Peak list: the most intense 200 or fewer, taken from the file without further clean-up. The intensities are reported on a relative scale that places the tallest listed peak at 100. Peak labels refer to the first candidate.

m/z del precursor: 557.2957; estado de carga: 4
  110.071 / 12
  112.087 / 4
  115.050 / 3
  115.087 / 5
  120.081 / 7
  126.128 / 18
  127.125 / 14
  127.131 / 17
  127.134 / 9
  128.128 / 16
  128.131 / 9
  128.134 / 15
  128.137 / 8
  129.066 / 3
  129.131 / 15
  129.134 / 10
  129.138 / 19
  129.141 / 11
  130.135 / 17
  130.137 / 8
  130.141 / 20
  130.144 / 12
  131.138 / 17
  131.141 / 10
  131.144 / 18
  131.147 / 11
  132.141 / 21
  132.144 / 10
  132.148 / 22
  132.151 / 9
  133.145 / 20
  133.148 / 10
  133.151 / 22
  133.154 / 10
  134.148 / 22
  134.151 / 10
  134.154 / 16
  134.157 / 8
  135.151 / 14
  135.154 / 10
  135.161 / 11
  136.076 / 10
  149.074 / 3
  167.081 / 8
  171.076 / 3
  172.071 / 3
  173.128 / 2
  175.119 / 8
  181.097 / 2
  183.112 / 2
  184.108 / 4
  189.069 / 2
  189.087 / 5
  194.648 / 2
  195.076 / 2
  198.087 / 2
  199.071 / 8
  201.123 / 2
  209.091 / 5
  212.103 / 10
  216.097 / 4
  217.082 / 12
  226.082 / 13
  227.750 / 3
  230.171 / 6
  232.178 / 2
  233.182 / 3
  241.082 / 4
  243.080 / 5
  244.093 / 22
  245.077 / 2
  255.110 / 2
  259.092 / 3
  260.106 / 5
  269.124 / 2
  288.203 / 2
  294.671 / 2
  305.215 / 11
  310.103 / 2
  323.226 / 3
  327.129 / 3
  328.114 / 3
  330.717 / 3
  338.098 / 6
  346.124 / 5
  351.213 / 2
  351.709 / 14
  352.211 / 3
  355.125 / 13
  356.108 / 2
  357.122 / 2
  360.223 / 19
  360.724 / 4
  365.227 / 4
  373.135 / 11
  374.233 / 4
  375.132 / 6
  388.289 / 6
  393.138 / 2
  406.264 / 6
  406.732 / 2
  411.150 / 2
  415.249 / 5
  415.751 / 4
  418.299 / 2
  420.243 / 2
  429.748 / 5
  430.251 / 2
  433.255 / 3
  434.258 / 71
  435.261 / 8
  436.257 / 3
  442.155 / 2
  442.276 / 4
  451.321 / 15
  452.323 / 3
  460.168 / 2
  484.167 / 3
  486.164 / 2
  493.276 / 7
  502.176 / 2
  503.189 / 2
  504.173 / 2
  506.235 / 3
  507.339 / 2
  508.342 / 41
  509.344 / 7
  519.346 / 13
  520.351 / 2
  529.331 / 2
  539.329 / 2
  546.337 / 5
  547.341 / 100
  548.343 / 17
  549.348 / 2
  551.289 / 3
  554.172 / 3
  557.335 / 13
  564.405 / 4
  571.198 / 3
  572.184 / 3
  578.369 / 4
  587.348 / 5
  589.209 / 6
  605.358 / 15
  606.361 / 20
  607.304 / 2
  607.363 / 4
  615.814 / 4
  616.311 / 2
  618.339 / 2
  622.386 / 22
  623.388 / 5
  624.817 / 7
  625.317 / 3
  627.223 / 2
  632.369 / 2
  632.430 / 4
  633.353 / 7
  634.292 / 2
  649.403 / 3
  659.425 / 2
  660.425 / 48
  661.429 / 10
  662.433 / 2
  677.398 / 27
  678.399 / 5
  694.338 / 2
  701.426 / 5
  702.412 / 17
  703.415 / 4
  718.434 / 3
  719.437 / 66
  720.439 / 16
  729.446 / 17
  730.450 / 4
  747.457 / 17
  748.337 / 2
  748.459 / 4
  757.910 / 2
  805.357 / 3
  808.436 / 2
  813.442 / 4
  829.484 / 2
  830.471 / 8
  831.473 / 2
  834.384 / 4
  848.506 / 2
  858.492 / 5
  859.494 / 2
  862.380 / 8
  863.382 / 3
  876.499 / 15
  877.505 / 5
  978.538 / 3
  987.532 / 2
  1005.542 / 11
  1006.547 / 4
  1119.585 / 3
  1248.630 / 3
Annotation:
  547.341 b2
  434.258 b1
  719.437 y4
  660.425 b3
  508.342 y2
  134.148 reporter
  132.148 reporter
  133.151 reporter
  244.093 internal-EN
  622.386 y3
  132.141 reporter
  133.145 reporter
  130.141 reporter
  360.223 y4++
  129.138 reporter
  131.144 reporter
  126.128 reporter
  127.131 reporter
  548.343 b2 isotope
  131.138 reporter
  747.457 b4
  702.412 y4-NH3
  130.135 reporter
  729.446 b4-H2O
  134.154 reporter
  720.439 y4 isotope
  128.128 reporter
  129.131 reporter
  128.134 reporter
  451.321 y1
  876.499 b5
  605.358 y3-NH3
  351.709 y4-NH3++
  135.151 reporter
  127.125 reporter
  355.125 internal-EEN-H2O
  519.346 a2
  226.082 internal-EN-H2O
  217.082 internal-SE
  130.144 reporter
  131.147 reporter
  305.215 whole tag
  1005.542 b6
  129.141 reporter
  135.161 reporter
  373.135 internal-EEN
  129.134 reporter
  133.154 reporter
  133.148 reporter
  132.144 reporter
  134.151 reporter
  661.429 b3 isotope
  135.154 reporter
  212.103 internal-PN
  131.141 reporter
  128.131 reporter
  132.151 reporter
  127.134 reporter
  435.261 b1 isotope
  134.157 reporter
  830.471 y5-NH3
  130.137 reporter
  128.137 reporter
  199.071 internal-SE-H2O
  509.344 y2 isotope
  406.264 a1
  375.132 internal-NEM
  189.087 internal-SE-CO
  260.106 internal-MQ
  701.426 y4-H2O
  877.505 b5 isotope
  346.124 internal-SEE
  858.492 b5-H2O
  623.388 y3 isotope
  703.415 y4-NH3 isotope
  632.430 a3
  748.459 b4 isotope
  730.450 b4-H2O isotope
  1006.547 b6 isotope
  360.724 y4++ isotope
  216.097 internal-EN-CO
  241.082 internal-EE-H2O
  184.108 internal-PN-CO
  259.092 internal-EE
  1119.585 b7
  352.211 y4-NH3++ isotope
  452.323 y1 isotope
  978.538 y6
  328.114 internal-SEE-H2O
  1248.630 b8
  172.071 internal-NG
  201.123 internal-LS
  460.168 internal-SEEN
  987.532 b6-H2O
  831.473 y5-NH3 isotope
  549.348 b2 2nd isotope
  520.351 a2 isotope
  529.331 b2-H2O
  183.112 internal-LS-H2O
  269.124 internal-PNG
  848.506 a5
  859.494 b5-H2O isotope
  504.173 internal-ENEM
  173.128 internal-LS-CO
  503.189 internal-NEMQ
  357.122 internal-NEM-H2O
  662.433 b3 2nd isotope
  502.176 internal-EENE
Candidate sequences:
1) [TMTpro]-EILSEENEMQPNGK[TMTpro] (99%)
Formula: C82[13C]14H158N20[15N]4O33S
Mass error: +1.9 ppm
Share of listed intensity explained: 78%
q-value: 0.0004
Source protein: Long-chain-fatty-acid--CoA ligase 4 (ACSL4, O60488)
Position in protein: 100-113
Order taken from the database: M9-Q10

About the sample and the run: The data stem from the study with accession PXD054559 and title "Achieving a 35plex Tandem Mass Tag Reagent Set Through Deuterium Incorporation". In terms of species, the sample is from Homo sapiens. The sample: material: cells. Peptides were produced with trypsin as the protease. Fragment ions were generated by HCD.